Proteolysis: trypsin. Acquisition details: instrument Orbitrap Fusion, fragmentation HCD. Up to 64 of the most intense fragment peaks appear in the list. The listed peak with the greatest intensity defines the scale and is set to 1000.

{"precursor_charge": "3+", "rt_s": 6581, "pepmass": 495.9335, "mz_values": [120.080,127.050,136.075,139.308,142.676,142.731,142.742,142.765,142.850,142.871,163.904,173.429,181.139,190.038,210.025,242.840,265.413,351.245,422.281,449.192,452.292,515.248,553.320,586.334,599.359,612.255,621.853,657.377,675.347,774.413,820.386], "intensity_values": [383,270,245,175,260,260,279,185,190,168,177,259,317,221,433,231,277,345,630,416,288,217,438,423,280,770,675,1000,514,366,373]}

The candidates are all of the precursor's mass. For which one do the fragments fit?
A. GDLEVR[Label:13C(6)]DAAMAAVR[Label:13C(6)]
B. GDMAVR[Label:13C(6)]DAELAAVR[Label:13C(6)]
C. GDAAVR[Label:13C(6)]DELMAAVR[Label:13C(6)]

C. Matches (b and y ions) = 5 for A, 4 for B and 8 for C.

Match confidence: firm
What each peak is: 181.139 y1, 351.245 y3, 422.281 y4, 553.320 y5, 586.334 y10++, 621.853 y11++, 657.377 y12++, 820.386 b8